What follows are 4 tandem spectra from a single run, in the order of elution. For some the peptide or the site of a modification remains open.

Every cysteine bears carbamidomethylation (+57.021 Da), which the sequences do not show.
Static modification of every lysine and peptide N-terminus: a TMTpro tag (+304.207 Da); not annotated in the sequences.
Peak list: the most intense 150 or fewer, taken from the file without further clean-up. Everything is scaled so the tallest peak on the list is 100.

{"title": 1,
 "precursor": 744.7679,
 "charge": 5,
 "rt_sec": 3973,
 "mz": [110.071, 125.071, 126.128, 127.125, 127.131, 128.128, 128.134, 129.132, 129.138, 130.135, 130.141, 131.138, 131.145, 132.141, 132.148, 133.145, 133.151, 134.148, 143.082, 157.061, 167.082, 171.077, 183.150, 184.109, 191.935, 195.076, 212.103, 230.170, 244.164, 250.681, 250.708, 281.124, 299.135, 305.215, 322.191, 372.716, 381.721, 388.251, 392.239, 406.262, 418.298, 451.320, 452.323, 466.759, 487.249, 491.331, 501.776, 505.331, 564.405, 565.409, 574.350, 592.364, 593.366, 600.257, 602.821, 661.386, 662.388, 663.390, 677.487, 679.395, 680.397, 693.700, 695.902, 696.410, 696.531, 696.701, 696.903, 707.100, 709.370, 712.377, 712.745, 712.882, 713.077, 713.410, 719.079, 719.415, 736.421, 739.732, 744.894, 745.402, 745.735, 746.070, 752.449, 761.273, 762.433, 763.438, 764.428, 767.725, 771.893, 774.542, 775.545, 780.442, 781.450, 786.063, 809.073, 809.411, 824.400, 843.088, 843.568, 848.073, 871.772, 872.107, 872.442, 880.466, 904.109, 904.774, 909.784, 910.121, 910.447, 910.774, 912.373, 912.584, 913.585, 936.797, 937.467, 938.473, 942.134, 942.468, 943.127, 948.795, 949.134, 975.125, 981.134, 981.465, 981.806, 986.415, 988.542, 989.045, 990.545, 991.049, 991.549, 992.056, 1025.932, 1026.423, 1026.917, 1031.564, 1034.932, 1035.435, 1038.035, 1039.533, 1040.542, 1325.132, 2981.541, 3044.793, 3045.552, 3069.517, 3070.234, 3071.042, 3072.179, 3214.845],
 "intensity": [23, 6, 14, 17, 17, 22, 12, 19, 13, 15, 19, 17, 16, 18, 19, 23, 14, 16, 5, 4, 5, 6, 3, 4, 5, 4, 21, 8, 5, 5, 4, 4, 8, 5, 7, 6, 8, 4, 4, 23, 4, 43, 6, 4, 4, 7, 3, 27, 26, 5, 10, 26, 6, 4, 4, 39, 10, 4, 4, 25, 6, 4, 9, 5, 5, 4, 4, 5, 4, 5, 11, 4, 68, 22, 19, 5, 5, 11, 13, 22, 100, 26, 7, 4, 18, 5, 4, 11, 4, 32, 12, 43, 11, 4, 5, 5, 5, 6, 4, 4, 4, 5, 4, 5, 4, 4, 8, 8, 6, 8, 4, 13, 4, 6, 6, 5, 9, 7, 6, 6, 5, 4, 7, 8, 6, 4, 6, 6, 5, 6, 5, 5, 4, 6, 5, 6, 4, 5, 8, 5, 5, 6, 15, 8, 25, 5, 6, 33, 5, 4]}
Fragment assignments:
| m/z | ion |
|---|---|
| 110.07 | H immonium |
| 126.13 | tag reporter |
| 127.13 | tag reporter |
| 127.13 | tag reporter |
| 128.13 | tag reporter |
| 128.13 | tag reporter |
| 129.13 | tag reporter |
| 129.14 | tag reporter |
| 130.14 | tag reporter |
| 130.14 | tag reporter |
| 131.14 | tag reporter |
| 131.15 | tag reporter |
| 132.14 | tag reporter |
| 132.15 | tag reporter |
| 133.15 | tag reporter |
| 133.15 | tag reporter |
| 134.15 | tag reporter |
| 281.12 | internal PNS-18 |
| 299.14 | internal PNS |
| 305.22 | cleaved tag |
| 406.26 | b_1 |
| 451.32 | y_1 |
| 452.32 | y_1 isotope |
| 505.33 | b_2 |
| 564.41 | y_2 |
| 565.41 | y_2 isotope |
| 574.35 | b_3-18 |
| 592.36 | b_3 |
| 593.37 | b_3 isotope |
| 661.39 | b_4-18 |
| 662.39 | b_4-18 isotope |
| 663.39 | b_4-18 2nd isotope |
| 677.49 | y_3 |
| 679.40 | b_4 |
| 680.40 | b_4 isotope |
| 752.45 | a_5 |
| 762.43 | b_5-18 |
| 763.44 | b_5-18 isotope |
| 774.54 | y_4 |
| 775.55 | y_4 isotope |
| 780.44 | b_5 |
| 781.45 | b_5 isotope |
| 843.57 | y_5-98 |
Leading candidate: TVSSTPNSTAEEEAHDLTEHHNSS[+79.9663]PLLK (prob. 55%) or TVSSTPNS[+79.9663]TAEEEAHDLTEHHNSSPLLK (prob. 15%) or TVSSTPNSTAEEEAHDLTEHHNS[+79.9663]SPLLK (prob. 5%) or TVSSTPNST[+79.9663]AEEEAHDLTEHHNSSPLLK (prob. 5%) or other (prob. 20%)
Same sequence; the site is what is uncertain.

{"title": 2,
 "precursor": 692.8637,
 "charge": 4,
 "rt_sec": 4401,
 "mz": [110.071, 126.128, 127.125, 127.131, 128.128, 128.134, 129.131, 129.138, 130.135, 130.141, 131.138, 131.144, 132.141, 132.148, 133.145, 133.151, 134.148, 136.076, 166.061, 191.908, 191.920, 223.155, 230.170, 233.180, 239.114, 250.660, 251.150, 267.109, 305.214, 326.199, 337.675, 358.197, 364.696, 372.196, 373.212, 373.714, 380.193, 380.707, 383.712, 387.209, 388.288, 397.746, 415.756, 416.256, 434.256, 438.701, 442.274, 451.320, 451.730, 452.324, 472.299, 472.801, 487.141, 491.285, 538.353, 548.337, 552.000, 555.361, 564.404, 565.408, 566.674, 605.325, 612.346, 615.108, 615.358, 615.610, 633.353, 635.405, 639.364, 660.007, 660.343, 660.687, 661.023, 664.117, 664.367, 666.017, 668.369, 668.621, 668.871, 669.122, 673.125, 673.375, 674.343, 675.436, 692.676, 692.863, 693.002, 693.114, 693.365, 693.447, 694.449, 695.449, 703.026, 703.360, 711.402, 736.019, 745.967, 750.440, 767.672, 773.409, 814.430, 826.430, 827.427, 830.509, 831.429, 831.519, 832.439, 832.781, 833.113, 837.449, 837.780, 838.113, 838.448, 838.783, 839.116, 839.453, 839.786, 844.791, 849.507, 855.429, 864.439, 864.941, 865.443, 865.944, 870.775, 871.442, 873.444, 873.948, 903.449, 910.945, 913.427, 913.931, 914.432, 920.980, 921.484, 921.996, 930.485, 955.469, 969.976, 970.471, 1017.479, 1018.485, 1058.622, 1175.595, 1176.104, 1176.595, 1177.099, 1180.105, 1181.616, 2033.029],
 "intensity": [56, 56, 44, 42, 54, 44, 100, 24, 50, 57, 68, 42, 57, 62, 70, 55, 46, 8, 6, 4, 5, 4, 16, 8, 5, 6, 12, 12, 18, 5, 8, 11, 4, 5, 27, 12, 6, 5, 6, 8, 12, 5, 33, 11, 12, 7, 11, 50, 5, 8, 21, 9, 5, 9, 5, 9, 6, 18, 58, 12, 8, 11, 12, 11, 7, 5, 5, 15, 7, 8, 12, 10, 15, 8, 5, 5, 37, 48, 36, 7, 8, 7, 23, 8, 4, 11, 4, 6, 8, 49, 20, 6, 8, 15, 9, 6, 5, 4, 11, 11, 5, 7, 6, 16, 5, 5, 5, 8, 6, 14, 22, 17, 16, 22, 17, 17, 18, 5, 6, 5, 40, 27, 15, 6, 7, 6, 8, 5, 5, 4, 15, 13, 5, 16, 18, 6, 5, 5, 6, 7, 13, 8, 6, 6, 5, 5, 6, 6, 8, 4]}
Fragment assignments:
| m/z | ion |
|---|---|
| 110.07 | H immonium |
| 126.13 | tag reporter |
| 127.13 | tag reporter |
| 127.13 | tag reporter |
| 128.13 | tag reporter |
| 128.13 | tag reporter |
| 129.13 | tag reporter |
| 129.14 | tag reporter |
| 130.14 | tag reporter |
| 130.14 | tag reporter |
| 131.14 | tag reporter |
| 131.14 | tag reporter |
| 132.14 | tag reporter |
| 132.15 | tag reporter |
| 133.15 | tag reporter |
| 133.15 | tag reporter |
| 134.15 | tag reporter |
| 136.08 | Y immonium |
| 223.16 | internal LH-28 |
| 239.11 | internal HE-28 |
| 251.15 | internal LH |
| 267.11 | internal HE |
| 305.21 | cleaved tag |
| 380.19 | internal LHE |
| 415.76 | y_4^2+ |
| 416.26 | y_4^2+ isotope |
| 434.26 | b_1 |
| 451.32 | y_1 |
| 452.32 | y_1 isotope |
| 472.30 | y_5^2+ |
| 472.80 | y_5^2+ isotope |
| 491.29 | b_2 |
| 548.34 | internal KD |
| 552.00 | y_8^3+ |
| 564.40 | y_2 |
| 565.41 | y_2 isotope |
| 605.33 | b_3 |
| 633.35 | y_10^3+ |
| 668.37 | precursor-98^4+ |
| 668.62 | precursor-98^4+ isotope |
| 668.87 | precursor-98^4+ 2nd isotope |
| 669.12 | precursor-98^4+ 3rd isotope |
| 674.34 | b_4-98 |
| 675.44 | y_3-18 |
| 692.86 | precursor^4+ |
| 693.11 | precursor^4+ isotope |
| 693.37 | precursor^4+ 2nd isotope |
| 711.40 | internal DYK |
| 745.97 | y_7^2+ |
| 773.41 | b_5-98 |
| 826.43 | internal DYKD |
| 827.43 | internal DYKD isotope |
| 830.51 | y_4 |
| 831.52 | y_4 isotope |
| 864.44 | b_10-98^2+ |
| 864.94 | b_10-98^2+ isotope |
| 865.44 | b_10-98^2+ 2nd isotope |
| 865.94 | b_10-98^2+ 3rd isotope |
| 913.43 | b_10^2+ |
| 913.93 | b_10^2+ isotope |
| 914.43 | b_10^2+ 2nd isotope |
| 920.98 | b_11-98^2+ |
| 921.48 | b_11-98^2+ isotope |
| 969.98 | b_11^2+ |
| 970.47 | b_11^2+ isotope |
| 1017.48 | b_7-98 |
| 1018.49 | b_7-98 isotope |
| 1058.62 | y_6 |
Leading candidate: EGNS[+79.9663]VEDYKDLHELK (prob. 99%)

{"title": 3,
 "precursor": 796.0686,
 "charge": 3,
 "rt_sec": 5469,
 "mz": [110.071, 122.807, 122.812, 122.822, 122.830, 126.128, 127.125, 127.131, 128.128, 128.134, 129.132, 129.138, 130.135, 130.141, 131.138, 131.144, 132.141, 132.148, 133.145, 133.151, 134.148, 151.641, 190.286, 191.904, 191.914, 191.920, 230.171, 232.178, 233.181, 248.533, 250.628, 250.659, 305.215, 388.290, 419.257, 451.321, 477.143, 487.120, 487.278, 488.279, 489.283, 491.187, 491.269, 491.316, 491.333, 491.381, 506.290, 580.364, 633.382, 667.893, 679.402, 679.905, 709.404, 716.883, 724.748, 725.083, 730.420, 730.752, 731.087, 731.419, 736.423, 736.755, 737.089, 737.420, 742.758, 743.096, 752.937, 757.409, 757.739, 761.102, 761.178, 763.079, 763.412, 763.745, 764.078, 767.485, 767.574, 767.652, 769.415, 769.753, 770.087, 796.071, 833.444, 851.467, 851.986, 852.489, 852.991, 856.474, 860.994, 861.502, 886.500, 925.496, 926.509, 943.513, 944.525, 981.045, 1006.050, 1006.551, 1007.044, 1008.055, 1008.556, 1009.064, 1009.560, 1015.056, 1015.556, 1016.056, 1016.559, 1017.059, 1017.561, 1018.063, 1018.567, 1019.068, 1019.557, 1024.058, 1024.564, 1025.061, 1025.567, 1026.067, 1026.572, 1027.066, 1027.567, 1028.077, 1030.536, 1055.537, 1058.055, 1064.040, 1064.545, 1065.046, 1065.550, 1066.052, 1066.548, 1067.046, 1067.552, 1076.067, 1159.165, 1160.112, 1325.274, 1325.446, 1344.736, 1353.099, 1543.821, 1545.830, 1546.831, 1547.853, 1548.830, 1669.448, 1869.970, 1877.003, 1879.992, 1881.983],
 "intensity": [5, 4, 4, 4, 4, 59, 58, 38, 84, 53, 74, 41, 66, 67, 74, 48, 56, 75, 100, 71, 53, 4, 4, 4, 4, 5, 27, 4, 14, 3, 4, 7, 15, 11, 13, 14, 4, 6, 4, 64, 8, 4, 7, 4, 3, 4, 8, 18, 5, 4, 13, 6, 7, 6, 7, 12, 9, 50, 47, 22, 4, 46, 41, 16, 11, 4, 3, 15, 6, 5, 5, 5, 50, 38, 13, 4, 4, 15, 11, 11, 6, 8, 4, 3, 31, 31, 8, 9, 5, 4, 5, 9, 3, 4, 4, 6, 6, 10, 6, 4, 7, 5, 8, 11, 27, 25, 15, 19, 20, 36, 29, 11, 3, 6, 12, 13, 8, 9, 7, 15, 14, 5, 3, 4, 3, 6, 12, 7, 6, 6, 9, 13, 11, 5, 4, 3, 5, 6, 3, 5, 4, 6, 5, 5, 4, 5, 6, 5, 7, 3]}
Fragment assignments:
| m/z | ion |
|---|---|
| 126.13 | tag reporter |
| 127.13 | tag reporter |
| 127.13 | tag reporter |
| 128.13 | tag reporter |
| 128.13 | tag reporter |
| 129.13 | tag reporter |
| 129.14 | tag reporter |
| 130.14 | tag reporter |
| 130.14 | tag reporter |
| 131.14 | tag reporter |
| 131.14 | tag reporter |
| 132.14 | tag reporter |
| 132.15 | tag reporter |
| 133.15 | tag reporter |
| 133.15 | tag reporter |
| 134.15 | tag reporter |
| 305.22 | cleaved tag |
| 419.26 | b_1 |
| 451.32 | y_1 |
| 488.28 | b_2-98 |
| 489.28 | b_2-98 isotope |
| 580.36 | y_2 |
| 633.38 | b_6-98^2+ |
| 679.40 | y_6-98^2+ |
| 679.91 | y_6-98^2+ isotope |
| 709.40 | y_3 |
| 716.88 | b_7-98^2+ |
| 752.94 | y_7-98^2+ |
| 763.41 | precursor-98^3+ |
| 763.75 | precursor-98^3+ isotope |
| 764.08 | precursor-98^3+ 2nd isotope |
| 796.07 | precursor^3+ |
| 833.44 | b_5-98 |
| 851.99 | y_9-98^2+ |
| 852.49 | y_9-98^2+ isotope |
| 852.99 | y_9-98^2+ 2nd isotope |
| 856.47 | y_4 |
| 925.50 | y_5-98 |
| 1869.97 | y_10-98 |
Leading candidate: NS[+79.9663]PTFKS[+79.9663]FEEK (prob. 75%) or NSPT[+79.9663]FKS[+79.9663]FEEK (prob. 25%)
Same sequence; the site is what is uncertain.

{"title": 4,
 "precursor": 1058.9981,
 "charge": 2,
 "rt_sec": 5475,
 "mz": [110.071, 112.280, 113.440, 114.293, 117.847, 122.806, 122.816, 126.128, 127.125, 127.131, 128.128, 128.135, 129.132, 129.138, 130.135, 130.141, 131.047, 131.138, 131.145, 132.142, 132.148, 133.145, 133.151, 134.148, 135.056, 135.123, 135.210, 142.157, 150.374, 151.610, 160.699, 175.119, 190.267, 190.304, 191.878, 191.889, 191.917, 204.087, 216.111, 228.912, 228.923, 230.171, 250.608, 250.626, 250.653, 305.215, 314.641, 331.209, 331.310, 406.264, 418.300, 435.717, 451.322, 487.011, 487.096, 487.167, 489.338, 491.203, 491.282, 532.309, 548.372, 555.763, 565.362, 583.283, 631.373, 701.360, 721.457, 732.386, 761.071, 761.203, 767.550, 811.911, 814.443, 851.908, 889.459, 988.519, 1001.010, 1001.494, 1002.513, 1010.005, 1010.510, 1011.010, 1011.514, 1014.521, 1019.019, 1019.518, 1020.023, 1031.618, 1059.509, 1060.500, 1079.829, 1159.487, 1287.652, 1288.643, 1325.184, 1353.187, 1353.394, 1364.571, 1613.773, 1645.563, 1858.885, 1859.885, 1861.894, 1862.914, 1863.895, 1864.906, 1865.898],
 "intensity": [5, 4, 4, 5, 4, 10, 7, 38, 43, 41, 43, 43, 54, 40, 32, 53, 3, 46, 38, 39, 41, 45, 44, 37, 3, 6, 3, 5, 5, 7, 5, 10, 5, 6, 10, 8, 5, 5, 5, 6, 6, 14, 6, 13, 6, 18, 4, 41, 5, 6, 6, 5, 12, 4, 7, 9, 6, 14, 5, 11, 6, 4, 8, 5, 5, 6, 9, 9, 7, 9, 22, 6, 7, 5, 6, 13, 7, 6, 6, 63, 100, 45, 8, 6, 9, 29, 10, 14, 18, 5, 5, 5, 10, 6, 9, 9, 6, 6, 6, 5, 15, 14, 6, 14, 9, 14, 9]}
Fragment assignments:
| m/z | ion |
|---|---|
| 126.13 | tag reporter |
| 127.13 | tag reporter |
| 127.13 | tag reporter |
| 128.13 | tag reporter |
| 128.14 | tag reporter |
| 129.13 | tag reporter |
| 129.14 | tag reporter |
| 130.14 | tag reporter |
| 130.14 | tag reporter |
| 131.14 | tag reporter |
| 131.15 | tag reporter |
| 132.14 | tag reporter |
| 132.15 | tag reporter |
| 133.15 | tag reporter |
| 133.15 | tag reporter |
| 134.15 | tag reporter |
| 175.12 | y_1 |
| 305.22 | cleaved tag |
| 331.21 | y_3 |
| 406.26 | b_1 |
| 532.31 | b_3-98 |
| 583.28 | y_6-17 |
| 701.36 | y_7 |
| 732.39 | b_5-98 |
| 814.44 | y_8 |
| 1010.01 | precursor-98^2+ |
| 1010.51 | precursor-98^2+ isotope |
| 1011.01 | precursor-98^2+ 2nd isotope |
| 1011.51 | precursor-98^2+ 3rd isotope |
| 1014.52 | y_10 |
| 1287.65 | y_12 |
| 1613.77 | y_16-98 |
Leading candidate: TGS[+79.9663]AELCAEITGPDGVR (prob. 98%)

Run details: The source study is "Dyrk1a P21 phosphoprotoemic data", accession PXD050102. Sample: Mus musculus. Recorded for this sample: material: whole brain; time: postnatal day 21; extract: phosphopeptide immunoaffinity enrichment. Digestion enzyme: trypsin. Instrument: Orbitrap Fusion (fragmentation by HCD).